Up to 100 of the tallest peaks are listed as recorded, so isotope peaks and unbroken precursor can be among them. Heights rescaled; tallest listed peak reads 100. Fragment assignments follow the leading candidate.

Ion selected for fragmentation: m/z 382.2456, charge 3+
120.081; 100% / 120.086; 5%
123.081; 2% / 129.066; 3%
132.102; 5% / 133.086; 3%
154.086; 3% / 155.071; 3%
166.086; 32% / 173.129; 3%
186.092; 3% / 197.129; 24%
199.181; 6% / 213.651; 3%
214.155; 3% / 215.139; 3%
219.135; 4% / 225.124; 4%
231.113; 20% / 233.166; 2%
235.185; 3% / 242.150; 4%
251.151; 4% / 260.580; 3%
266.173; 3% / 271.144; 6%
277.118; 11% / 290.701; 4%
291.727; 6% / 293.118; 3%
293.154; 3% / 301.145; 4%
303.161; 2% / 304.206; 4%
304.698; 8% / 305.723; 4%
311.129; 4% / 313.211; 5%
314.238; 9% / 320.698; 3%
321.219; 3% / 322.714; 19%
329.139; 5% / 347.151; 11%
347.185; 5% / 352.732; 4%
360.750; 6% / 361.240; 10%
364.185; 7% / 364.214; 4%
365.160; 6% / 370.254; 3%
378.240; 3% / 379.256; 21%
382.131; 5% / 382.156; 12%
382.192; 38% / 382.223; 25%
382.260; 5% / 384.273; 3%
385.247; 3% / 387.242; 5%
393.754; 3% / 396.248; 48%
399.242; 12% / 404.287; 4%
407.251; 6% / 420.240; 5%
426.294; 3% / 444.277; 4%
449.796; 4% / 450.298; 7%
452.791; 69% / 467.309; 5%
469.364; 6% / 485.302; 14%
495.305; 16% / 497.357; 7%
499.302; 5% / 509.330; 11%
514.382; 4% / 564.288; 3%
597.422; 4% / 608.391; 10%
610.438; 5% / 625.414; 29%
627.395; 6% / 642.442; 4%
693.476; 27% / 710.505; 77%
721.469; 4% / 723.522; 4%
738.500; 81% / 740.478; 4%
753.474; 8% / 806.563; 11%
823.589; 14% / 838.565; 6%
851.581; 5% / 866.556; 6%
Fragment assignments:
  120.081 immonium F
  738.500 b6
  710.505 a6
  166.086 y1
  625.414 b5
  823.589 a7
  277.118 y2-NH3
  608.391 b5-NH3
  361.240 b6-NH3^2
  304.698 b5-NH3^2
  497.357 b4
  360.750 b6-H2O^2
  469.364 a4
  851.581 b7
  313.211 b5^2
  304.206 b5-H2O^2
  721.469 b6-NH3
  597.422 a5
  384.273 b3
  426.294 b7^2
Best match: RKVLQILQF, probability 0.99
Mods: none
Bonds covered: 6 of 8
From protein: Neurobeachin-like protein 1 (NBEAL1, Q6ZS30)
Location: 1241-1249

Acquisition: Origin (species): Homo sapiens. Sample details: material: primary tumor tissue (colon); clinical group: colorectal adenocarcinoma; extract: HLA class I peptides (W6/32 immunoprecipitation). Prep note: protease digestion skipped. The mass spectrometer used for acquisition was Orbitrap Ascend.